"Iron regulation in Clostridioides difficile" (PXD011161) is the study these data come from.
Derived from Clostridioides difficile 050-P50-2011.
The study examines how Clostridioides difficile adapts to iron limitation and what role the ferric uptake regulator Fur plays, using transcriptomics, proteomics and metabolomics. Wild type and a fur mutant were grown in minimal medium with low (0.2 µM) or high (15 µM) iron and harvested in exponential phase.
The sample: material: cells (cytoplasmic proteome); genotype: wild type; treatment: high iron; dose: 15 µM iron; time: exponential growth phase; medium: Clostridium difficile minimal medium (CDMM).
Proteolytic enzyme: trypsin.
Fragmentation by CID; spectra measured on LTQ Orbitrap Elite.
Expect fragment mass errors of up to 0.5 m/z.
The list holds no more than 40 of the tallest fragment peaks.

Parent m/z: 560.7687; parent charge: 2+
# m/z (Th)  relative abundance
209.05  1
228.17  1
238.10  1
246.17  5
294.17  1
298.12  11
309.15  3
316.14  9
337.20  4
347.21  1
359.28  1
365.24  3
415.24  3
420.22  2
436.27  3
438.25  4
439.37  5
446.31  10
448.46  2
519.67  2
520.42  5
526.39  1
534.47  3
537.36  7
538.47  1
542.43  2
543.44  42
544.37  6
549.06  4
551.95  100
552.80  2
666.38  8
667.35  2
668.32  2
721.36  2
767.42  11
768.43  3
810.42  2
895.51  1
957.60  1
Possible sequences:
1. QPGATETAAM(ox)K (prob. 99%)
Modified residues: oxidation on M10 | Calculated mass: 1119.5230 Da | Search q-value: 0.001 | Neutral mass: 1119.523 Da | Stretches of unproven order: Q1-P2, G3-A4, M10-K11
Matched peaks: 294.17 y2+ | 365.24 y3+ | 436.27 y4+ | 537.36 y5+ | 666.38 y6+ | 767.42 y7+ | 448.46 y9++ | 520.42 y5-NH3+ | 439.37 y9-H2O++ | 337.20 b4-NH3+ | 438.25 b5-NH3+ | 810.42 b9-NH3+ | 551.95 prec-H2O++ | 538.47 y5+ M+1 | 768.43 y7+ M+1